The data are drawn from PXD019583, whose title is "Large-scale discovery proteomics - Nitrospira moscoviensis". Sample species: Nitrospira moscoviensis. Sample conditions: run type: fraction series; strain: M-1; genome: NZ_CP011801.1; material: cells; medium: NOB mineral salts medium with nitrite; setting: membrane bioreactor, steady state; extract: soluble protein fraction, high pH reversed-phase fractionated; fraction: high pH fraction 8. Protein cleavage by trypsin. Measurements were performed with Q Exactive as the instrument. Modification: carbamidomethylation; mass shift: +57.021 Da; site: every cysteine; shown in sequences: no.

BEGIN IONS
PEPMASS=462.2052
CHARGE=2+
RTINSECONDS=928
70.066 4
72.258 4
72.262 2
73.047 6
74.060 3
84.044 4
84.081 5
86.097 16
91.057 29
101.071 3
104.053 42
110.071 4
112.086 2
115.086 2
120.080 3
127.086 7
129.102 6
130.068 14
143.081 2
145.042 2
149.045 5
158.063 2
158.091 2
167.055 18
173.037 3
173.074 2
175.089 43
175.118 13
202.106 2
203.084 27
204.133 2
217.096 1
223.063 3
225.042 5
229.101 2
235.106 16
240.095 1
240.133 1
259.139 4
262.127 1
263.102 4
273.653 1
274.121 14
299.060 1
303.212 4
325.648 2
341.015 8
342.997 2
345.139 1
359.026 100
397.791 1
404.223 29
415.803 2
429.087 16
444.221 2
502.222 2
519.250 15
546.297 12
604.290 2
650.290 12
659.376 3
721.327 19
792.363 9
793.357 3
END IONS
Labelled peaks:
- y1, 175.12
- y4, 404.22
- y5, 519.25
- y6, 650.29
- y6^2, 325.65
- y7, 721.33
- y8, 792.36
- b2, 203.08
- b3, 274.12
- y1-17, 158.09
- y2-17, 259.14
- y5-17, 502.22
- a2, 175.09
- int(AA-28), 115.09
- int(AA), 143.08
- int(DGAT), 345.14
- imm T, 74.06
- imm M, 104.05
- imm R-17, 112.09
Potential peptides:
1. MAAMDGATR	0.99
Mods: none | Calculated mass: 922.4001 Da | Precursor mass error: -4.6 ppm | Share of listed intensity explained: 42% | Cleavages seen: 6 of 8 | Source protein: ATP synthase gamma chain (atpG, A0A0K2G6Y5) | Precursor neutral mass: 922.396 Da | Order taken from the database: G6-T8